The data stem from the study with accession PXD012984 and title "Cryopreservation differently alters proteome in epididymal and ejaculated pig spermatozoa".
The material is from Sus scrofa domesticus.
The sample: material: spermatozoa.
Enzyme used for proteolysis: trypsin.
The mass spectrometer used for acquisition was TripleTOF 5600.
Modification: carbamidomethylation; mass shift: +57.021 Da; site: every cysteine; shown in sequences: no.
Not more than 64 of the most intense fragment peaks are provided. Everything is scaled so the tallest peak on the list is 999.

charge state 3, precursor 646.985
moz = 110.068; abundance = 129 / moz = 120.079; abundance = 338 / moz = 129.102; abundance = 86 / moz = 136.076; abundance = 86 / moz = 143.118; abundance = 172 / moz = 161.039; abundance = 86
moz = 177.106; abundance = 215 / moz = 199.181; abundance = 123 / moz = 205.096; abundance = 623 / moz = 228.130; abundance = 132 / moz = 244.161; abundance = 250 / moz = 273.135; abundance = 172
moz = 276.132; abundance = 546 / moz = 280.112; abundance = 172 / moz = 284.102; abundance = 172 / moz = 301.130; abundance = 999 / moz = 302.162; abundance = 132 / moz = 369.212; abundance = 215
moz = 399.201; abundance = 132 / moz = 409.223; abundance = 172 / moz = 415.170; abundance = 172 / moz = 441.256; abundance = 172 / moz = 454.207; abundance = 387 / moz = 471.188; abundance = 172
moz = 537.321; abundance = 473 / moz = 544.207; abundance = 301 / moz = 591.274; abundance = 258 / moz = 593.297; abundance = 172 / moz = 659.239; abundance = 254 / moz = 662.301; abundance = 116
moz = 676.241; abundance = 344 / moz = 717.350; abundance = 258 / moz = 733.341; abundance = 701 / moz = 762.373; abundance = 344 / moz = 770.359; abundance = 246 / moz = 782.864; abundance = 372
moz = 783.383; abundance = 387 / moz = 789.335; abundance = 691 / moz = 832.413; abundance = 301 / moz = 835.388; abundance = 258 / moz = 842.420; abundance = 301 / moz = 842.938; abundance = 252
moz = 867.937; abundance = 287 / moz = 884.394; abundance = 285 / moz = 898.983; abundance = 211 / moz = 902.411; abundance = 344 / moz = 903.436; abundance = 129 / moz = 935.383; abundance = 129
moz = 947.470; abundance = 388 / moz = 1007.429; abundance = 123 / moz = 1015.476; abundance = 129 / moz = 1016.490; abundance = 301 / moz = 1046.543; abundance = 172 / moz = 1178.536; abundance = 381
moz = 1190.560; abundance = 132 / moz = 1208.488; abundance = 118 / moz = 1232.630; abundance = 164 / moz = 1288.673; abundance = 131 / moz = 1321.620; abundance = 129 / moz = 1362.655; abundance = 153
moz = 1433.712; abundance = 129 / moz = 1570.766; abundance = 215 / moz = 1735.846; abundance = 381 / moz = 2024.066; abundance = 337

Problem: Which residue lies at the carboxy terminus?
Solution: Lysine, written K.

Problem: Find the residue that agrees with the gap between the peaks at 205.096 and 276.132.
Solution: The separation is 71.036, consistent with alanine (A) at residue mass 71.037.

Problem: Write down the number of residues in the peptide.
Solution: Residue count: 17.

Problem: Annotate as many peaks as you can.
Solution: {"244.161": "y2", "1015.476": "y8", "1178.536": "y9", "1362.655": "y11", "717.350": "y12^2", "782.864": "y13^2", "832.413": "y14^2", "205.096": "b2", "276.132": "b3", "129.102": "y1-H2O", "228.130": "y4-NH3^2", "415.170": "internal YHN", "544.207": "internal HNYE", "110.068": "imm H", "120.079": "imm F", "136.076": "imm Y"}

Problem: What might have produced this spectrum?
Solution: GFAVMALAYHNYEDLPK, 0.99

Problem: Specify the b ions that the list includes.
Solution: b2 and b3.

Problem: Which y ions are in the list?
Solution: y2, y8, y9, y11, y12, y13 and y14.